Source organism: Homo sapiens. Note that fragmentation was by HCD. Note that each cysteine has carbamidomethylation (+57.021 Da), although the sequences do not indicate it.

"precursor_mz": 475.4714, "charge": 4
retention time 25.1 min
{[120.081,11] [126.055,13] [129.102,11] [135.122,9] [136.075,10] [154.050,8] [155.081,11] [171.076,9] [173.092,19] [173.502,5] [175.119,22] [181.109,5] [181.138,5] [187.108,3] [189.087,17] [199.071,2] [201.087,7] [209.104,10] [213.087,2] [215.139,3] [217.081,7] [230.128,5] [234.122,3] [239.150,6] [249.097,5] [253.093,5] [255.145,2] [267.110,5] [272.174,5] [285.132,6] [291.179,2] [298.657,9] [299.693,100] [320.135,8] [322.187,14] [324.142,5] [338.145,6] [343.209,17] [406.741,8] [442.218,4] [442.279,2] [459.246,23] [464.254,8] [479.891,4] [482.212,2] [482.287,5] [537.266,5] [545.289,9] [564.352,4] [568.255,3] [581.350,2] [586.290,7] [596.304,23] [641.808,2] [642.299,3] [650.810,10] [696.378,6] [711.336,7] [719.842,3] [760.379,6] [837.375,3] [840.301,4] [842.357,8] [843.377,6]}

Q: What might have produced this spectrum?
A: AENFHEEDDVDVRPAR
Confidence in the match: high, 99%

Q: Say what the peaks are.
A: {"imm. F": 120.081, "a2": 173.092, "y1": 175.119, "b2": 201.087, "internal-HE-H2O": 249.097, "internal-HE": 267.110, "internal-FH": 285.132, "y5-NH3^2": 291.179, "y5^2": 299.693, "y3": 343.209, "y7^2": 406.741, "y8^2": 464.254, "y12^3": 479.891, "y4-NH3": 482.287, "y5-NH3": 581.350, "y10^2": 586.290, "y11-H2O^2": 641.808, "y11-NH3^2": 642.299, "y11^2": 650.810, "y6-NH3": 696.378}

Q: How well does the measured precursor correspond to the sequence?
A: Theoretical m/z 475.4711; mass error +0.5 ppm.

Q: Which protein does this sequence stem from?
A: Nexilin (NEXN, Q0ZGT2), residues 486 to 501.

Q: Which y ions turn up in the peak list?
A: y1, y3, y5, y7, y8, y10, y11 and y12.